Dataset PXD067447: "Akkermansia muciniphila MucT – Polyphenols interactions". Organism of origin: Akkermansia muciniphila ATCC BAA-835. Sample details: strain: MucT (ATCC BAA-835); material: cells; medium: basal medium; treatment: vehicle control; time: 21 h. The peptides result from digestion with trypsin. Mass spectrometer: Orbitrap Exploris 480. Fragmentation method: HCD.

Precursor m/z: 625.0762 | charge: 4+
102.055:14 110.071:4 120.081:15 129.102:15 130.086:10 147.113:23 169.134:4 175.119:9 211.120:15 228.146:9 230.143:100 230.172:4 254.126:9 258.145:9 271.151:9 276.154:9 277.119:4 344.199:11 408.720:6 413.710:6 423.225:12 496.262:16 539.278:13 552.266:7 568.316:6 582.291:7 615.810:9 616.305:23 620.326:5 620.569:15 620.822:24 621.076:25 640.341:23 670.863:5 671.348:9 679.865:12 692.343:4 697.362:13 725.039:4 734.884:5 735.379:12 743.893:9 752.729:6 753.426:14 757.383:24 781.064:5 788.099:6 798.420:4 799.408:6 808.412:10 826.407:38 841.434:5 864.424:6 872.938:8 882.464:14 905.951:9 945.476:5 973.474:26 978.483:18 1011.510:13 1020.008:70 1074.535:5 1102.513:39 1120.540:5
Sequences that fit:
* ARPVSELEEQGLSREEIDQRR | firm
Mods: none
Elemental formula: C102H173N35O38
Monoisotopic mass: 2496.2681 Da
Mass error: +3.0 ppm
Share of listed intensity explained: 61%
Organism: Akkermansia muciniphila
Observed mass: 2496.276 Da
Fragment ions: 102.055 (imm(E)); 175.119 (y1); 211.120 (b2-NH3); 228.146 (b2); 230.143 (y3++); 258.145 (int GLS); 344.199 (y5++); 408.720 (y6++); 496.262 (y12+++); 539.278 (y13+++); 582.291 (y14+++); 620.569 (parent-H2O++++); 620.822 (parent-NH3++++); 621.076 (parent-NH3++++ isotope); 640.341 (b6); 671.348 (y11-NH3++); 679.865 (y11++); 725.039 (y18+++); 734.884 (y12-H2O++); 735.379 (y12-NH3++); 743.893 (y12++); 753.426 (b7); 757.383 (y19+++); 798.420 (y6-H2O); 799.408 (y6-NH3); 808.412 (y13++); 841.434 (b15++); 864.424 (y14-NH3++); 872.938 (y14++); 882.464 (b8); 905.951 (b16++); 945.476 (y7); 1011.510 (b9); 1020.008 (b18++)
Probable co-eluting peptide: NRPSLEEFEK, 2+, precursor 624.82. Ions: 147.113 (y1); 271.151 (b2); 276.154 (y2); 423.225 (y3); 552.266 (y4); 697.362 (b6); 826.407 (b7); 973.474 (b8); 978.483 (y8); 1102.513 (b9)